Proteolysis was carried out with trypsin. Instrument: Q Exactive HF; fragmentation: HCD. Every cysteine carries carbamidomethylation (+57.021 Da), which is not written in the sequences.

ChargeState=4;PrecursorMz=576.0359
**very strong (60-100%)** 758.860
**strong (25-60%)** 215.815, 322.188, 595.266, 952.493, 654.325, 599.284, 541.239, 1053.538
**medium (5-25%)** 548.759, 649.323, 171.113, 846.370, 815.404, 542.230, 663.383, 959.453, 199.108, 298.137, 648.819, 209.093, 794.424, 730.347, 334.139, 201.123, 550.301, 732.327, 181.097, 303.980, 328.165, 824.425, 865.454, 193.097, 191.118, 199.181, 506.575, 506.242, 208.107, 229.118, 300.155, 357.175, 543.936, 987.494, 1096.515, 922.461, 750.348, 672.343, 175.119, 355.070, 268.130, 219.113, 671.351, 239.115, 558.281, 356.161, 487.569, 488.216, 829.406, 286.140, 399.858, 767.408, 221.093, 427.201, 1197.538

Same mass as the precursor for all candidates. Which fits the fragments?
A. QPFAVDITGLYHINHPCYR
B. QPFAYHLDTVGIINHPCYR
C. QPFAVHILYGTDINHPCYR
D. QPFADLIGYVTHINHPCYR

Candidate D, QPFADLIGYVTHINHPCYR.

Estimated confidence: very strong, 99%
Ions assigned: y12^2 at 758.86, y4 at 595.27, b6-H2O at 654.33, y9^2 at 599.28, b5-H2O at 541.24, y8^2 at 548.76, y10^2+i at 649.32, internal-IG at 171.11, y6 at 846.37, y13^2 at 815.40, b5-NH3 at 542.23, y7 at 959.45, y4^2 at 298.14, y10^2 at 648.82, b2-NH3 at 209.09, y11^2 at 730.35, internal-FAD at 334.14, internal-VT at 201.12, y5 at 732.33, b8-H2O at 824.43, internal-GY-CO at 193.10, internal-FA-CO at 191.12, y12^3+i at 506.58, y12^3 at 506.24, b2-H2O at 208.11, internal-DL at 229.12, internal-ADL at 300.16, y13^3 at 543.94, b9-H2O at 987.49, y8 at 1096.52, y12-NH3^2 at 750.35, y1 at 175.12, internal-FA at 219.11, internal-TH at 239.12, b3-NH3 at 356.16, y9^3 at 399.86, b7-H2O at 767.41, internal-GY at 221.09, b4-NH3 at 427.20